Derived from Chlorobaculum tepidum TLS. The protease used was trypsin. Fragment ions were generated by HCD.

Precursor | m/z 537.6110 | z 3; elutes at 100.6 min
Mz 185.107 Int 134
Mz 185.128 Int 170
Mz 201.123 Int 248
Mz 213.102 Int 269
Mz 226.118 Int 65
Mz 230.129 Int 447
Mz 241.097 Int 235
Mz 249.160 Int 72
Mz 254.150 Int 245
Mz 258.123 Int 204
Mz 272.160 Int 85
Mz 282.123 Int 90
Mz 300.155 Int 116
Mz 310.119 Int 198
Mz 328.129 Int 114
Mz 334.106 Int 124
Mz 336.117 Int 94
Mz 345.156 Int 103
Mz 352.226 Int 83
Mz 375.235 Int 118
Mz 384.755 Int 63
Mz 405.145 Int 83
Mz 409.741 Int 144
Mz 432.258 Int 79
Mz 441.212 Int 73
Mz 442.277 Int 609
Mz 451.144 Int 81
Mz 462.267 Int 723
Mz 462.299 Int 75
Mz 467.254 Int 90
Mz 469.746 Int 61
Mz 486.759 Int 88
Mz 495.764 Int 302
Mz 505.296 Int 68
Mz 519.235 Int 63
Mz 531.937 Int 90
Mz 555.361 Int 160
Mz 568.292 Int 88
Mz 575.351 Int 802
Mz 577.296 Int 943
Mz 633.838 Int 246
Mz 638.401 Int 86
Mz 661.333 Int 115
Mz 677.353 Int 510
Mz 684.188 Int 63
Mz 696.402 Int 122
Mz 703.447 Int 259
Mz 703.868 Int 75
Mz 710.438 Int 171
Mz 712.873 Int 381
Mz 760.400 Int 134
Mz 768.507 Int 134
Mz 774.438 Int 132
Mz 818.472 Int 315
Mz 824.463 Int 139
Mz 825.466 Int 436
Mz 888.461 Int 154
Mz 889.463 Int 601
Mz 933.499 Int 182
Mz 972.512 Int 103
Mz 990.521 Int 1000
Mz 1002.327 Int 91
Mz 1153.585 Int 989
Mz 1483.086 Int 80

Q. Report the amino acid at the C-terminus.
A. R (arginine).

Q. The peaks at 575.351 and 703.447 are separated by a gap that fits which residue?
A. The interval measures 128.096 and matches lysine (K), residue mass 128.095.

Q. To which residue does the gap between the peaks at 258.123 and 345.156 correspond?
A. Gap of 87.033 observed, consistent with residue mass 87.032 for serine (S).

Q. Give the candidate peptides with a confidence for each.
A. WASIYGDDKLSTVR
Posterior probability: 99%
Other possibilities: none in contention

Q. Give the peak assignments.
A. 201.123: internal-SI, 230.129: a2, 254.150: internal-ASI-H2O, 258.123: b2, 272.160: internal-ASI, 336.117: internal-YGD, 345.156: b3, 352.226: y6 2+, 375.235: y3, 409.741: y7 2+, 451.144: internal-YGDD, 462.267: y4, 467.254: y8 2+, 486.759: y9-H2O 2+, 495.764: y9 2+, 531.937: precursor-NH3 3+, 568.292: y10-H2O 2+, 575.351: y5, 577.296: y10 2+, 633.838: y11 2+, 677.353: y12 2+, 703.447: y6, 703.868: y13-H2O 2+, 712.873: y13 2+, 818.472: y7, 933.499: y8, 972.512: y9-H2O, 990.521: y9, 1153.585: y10
Likely co-fragmented peptide: AIDAM(ox)IPIGR (2+), giving 185.128: b2, 300.155: b3, 442.277: y4, 555.361: y5, 888.461: y8